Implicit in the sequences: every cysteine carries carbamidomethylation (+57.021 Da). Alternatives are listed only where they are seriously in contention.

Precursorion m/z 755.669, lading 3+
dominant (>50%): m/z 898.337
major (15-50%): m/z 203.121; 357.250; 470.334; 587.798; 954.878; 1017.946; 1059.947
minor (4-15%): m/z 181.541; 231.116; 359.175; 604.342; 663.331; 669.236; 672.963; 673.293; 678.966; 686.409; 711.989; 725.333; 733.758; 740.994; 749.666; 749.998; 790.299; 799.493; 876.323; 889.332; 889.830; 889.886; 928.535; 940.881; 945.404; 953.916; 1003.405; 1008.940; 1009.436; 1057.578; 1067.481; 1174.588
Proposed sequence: MVQQCCTYVEEITDLPIK and a calcium ion in place of two protons (+37.947 Da), position not fixed by the fragments (0.90)
Source protein: 26S proteasome non-ATPase regulatory subunit 12 (PSMD12, O00232) | Residues: 104-121 | Measured neutral mass: 2263.985 Da
Peaks accounted for: a2 at 203.121, b2 at 231.116, y3 at 357.250, b3 at 359.175, y4 at 470.334, y16+++ at 678.966, y6 at 686.409, y17+++ at 711.989, p-H2O+++ at 749.666, p-NH3+++ at 749.998, y7 at 799.493, y14++ at 889.886, y8 at 928.535, y15-NH3++ at 945.404, y15++ at 953.916, y16-H2O++ at 1008.940, y16-NH3++ at 1009.436, y16++ at 1017.946, y17++ at 1067.481

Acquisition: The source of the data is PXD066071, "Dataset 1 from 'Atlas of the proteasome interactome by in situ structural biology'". Biological source: Homo sapiens. Sample details: treatment: in situ SDA crosslinking with UV; fraction: SEC fraction 6. Protease used: trypsin. These spectra were measured on Orbitrap Eclipse.